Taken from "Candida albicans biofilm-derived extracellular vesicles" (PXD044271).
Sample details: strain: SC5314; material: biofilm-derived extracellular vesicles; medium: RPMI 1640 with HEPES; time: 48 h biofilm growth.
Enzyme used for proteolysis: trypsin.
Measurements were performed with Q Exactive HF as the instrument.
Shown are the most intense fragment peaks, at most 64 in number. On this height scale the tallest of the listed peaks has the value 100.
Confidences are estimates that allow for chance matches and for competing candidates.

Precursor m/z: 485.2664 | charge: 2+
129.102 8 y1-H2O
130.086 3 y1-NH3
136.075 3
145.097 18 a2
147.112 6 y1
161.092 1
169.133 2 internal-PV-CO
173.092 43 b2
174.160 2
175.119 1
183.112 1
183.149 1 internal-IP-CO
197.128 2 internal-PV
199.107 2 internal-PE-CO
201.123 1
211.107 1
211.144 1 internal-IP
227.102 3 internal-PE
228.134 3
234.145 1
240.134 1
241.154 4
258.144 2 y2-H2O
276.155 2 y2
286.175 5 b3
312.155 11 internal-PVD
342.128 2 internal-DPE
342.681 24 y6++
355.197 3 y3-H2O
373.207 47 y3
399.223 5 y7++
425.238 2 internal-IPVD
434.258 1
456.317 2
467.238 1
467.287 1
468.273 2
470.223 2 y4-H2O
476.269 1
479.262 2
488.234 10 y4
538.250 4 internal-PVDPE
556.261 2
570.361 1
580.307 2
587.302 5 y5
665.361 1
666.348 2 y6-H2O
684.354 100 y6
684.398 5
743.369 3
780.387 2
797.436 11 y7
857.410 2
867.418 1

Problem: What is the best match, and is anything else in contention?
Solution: TAIPVDPEK
ID confidence: firm, 99%

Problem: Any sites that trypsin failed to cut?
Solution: No missed cleavages.

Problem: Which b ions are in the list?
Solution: b2 and b3.